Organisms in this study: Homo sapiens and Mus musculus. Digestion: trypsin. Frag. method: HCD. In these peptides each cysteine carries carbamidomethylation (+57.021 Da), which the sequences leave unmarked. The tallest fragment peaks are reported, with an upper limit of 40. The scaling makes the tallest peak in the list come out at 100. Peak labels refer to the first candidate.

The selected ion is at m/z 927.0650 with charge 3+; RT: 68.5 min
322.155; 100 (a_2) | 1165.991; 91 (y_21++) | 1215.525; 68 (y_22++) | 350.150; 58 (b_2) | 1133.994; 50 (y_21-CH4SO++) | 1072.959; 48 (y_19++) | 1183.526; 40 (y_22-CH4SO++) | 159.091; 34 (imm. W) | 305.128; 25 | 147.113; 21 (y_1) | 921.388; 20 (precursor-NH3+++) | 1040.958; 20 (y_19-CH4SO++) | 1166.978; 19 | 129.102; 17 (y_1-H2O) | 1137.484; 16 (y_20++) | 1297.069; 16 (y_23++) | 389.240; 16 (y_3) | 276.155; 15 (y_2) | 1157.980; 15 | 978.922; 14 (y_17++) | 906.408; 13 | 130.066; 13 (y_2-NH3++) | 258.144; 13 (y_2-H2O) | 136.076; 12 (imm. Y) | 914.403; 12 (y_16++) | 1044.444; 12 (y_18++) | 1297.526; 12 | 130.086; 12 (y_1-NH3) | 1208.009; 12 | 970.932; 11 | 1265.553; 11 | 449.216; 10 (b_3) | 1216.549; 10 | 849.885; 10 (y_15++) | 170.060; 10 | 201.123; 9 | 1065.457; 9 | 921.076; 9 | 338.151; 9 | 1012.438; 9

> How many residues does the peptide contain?
24 amino acid residues.

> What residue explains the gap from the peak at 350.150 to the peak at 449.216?
It works out to 99.066, which fits valine (V) (residue mass 99.068).

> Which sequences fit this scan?
WYVGEGMEEGEFSEAREDM[+15.9949]AALEK
Certainty: 0.99

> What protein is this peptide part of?
Tubulin alpha-1A chain (TUBA1A, Q71U36, Homo sapiens), residues 407 to 430 (shared; other genes: 4).

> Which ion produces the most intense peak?
m/z 322.155 is identified as a_2, representing the first 2 residues (WY), charge 1+, minus CO.

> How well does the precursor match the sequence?
-2.1 ppm, based on a calculated m/z of 927.0669.

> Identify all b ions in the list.
b2 and b3.